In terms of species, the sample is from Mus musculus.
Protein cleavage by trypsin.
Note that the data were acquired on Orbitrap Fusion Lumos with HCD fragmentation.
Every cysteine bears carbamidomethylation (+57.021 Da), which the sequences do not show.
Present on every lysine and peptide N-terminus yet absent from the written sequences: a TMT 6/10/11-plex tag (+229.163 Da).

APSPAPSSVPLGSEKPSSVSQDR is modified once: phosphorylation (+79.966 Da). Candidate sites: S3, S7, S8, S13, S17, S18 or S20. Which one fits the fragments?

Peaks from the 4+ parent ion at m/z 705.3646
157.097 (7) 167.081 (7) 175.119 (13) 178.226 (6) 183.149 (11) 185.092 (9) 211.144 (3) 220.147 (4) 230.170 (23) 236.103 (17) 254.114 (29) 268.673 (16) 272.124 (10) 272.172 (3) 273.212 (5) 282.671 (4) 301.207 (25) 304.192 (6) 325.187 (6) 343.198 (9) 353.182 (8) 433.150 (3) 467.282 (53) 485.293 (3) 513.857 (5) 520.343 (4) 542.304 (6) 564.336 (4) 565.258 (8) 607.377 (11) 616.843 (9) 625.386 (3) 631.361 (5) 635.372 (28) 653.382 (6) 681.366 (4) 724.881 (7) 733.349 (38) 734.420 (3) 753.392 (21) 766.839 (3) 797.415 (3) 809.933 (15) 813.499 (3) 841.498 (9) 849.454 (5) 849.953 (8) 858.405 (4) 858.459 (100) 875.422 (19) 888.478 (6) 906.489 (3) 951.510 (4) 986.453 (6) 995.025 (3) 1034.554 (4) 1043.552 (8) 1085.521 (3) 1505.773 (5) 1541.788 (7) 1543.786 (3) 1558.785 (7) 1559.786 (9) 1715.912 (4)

The ions b3 at 565.258, b5 at 733.349 and y18^2 at 1043.552 fit S3 and not S7. The ion evidence from b3 at 565.258, b5 at 733.349 and y18^2 at 1043.552 matches a modified S3 and not a modification on S8. A fit to b5 at 733.349, y12^2 at 753.392 and y14^2 at 858.459 is obtained with S3 and not with S13. The site turns out to be S3: APS[+79.9663]PAPSSVPLGSEKPSSVSQDR.

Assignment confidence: 0.99
Ions assigned:
ion	m/z
y1	175.119
y8	875.422
y9^2	616.843
y10^2	681.366
y11^2	724.881
y12	1505.773
y12^2	753.392
y13^2	809.933
y14	1715.912
y14^2	858.459
y16^2	951.510
y17^2	995.025
y18^2	1043.552
b1	301.207
b3	565.258
b5	733.349
y14-H2O^2	849.454
y14-NH3^2	849.953
y18-H2O^2	1034.554
b3-H3PO4	467.282
b4-H3PO4	564.336
b5-H3PO4	635.372
b8-H3PO4	906.489
b8-H2O	986.453
b9-H2O	1085.521
a1	273.212
int. PS-CO	157.097
int. PS-H2O	167.081
int. PL-CO	183.149
int. PS	185.092
int. PL	211.144
int. PSS-H2O	254.114
int. PSS	272.124
int. PAPS	353.182
int. PS[+79.9663]PA	433.150
int. GSEK	631.361
int. PLGSEK	841.498
cleaved tag	230.170